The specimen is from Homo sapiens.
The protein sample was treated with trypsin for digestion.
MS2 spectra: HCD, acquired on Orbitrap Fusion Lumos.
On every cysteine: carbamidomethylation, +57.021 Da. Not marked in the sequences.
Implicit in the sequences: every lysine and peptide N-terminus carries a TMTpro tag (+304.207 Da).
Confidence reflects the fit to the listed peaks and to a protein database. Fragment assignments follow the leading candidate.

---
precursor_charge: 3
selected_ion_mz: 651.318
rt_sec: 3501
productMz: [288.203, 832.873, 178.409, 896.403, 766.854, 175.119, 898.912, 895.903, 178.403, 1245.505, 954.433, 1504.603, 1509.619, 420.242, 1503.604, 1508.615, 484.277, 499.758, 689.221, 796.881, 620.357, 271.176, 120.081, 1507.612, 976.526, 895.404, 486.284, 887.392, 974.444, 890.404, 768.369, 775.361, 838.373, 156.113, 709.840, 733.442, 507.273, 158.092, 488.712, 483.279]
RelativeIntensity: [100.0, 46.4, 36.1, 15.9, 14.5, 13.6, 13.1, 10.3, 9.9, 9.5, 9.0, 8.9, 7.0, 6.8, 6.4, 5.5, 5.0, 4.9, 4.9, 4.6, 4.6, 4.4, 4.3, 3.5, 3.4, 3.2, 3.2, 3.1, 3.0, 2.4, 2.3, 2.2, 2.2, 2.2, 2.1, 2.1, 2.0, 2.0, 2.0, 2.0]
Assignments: 175.12 y1; 288.20 y2; 768.37 y6; 954.43 y8; 766.85 y13^2; 420.24 b1; 507.27 b2; 620.36 b3; 733.44 b4; 158.09 y1-NH3; 271.18 y2-NH3; 120.08 immonium F
Candidates, best first: {"DSLLQDGEFSMDLR plus a sodium ion in place of a proton (+21.982 Da), site not determined": "highly likely, 90%"}
Species: Homo sapiens